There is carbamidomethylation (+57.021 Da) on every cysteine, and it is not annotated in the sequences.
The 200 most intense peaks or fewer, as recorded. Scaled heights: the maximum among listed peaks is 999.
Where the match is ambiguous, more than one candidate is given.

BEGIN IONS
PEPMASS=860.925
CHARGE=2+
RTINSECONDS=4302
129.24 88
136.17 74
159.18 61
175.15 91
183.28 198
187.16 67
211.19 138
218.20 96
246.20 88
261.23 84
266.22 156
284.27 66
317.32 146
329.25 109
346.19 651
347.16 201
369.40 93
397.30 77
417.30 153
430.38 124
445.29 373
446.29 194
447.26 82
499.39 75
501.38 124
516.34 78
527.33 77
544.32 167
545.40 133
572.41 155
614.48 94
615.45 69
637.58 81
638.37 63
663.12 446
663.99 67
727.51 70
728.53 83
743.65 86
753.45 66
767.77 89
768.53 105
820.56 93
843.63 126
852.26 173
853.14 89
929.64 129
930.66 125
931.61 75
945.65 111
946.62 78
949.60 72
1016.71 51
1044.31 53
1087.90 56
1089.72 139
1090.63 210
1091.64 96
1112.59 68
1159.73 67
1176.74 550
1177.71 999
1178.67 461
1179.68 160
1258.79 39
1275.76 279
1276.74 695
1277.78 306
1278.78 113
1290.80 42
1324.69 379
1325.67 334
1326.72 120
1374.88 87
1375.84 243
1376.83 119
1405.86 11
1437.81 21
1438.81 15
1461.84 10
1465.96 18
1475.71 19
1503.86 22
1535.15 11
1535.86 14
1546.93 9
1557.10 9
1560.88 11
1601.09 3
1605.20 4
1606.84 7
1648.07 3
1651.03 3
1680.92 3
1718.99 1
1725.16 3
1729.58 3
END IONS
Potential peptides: no reliable match

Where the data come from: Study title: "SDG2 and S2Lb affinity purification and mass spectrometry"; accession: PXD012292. Species: Arabidopsis thaliana. The sample: material: seedlings; time: 10 days old. enzyme=trypsin. The data come from Orbitrap Fusion. Fragment masses are of low resolution, good to about 0.5 m/z.